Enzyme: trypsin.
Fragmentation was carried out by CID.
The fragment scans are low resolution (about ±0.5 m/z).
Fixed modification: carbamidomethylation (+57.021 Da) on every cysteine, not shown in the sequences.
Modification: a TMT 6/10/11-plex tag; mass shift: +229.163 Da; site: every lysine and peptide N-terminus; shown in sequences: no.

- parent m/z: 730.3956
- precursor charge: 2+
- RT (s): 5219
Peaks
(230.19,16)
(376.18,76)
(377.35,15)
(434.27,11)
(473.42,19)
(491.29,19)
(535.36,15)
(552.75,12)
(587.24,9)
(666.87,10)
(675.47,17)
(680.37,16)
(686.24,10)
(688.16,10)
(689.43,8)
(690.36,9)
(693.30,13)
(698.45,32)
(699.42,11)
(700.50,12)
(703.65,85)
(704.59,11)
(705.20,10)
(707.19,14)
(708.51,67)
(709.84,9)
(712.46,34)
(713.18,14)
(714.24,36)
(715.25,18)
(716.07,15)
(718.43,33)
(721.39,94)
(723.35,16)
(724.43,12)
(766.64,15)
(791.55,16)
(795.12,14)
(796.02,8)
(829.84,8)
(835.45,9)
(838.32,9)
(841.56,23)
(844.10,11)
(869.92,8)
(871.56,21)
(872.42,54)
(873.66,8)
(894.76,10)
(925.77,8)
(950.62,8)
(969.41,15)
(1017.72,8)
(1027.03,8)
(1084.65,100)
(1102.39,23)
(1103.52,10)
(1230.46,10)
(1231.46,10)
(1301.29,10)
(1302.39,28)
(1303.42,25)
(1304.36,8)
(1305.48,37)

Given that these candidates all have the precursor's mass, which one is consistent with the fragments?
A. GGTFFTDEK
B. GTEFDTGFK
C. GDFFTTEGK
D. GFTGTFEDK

Result: D, GFTGTFEDK. Per candidate, the matched b and y ions number 5 for A, 4 for B, 4 for C and 10 for D.

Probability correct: 95%
Fragment matches: y1 at 376.18; y1 13C at 377.35; b2 at 434.27; y2 at 491.29; b3 at 535.36; b5-H2O at 675.47; b5 at 693.30; precursor-H2O++ at 721.39; b7 at 969.41; b8 at 1084.65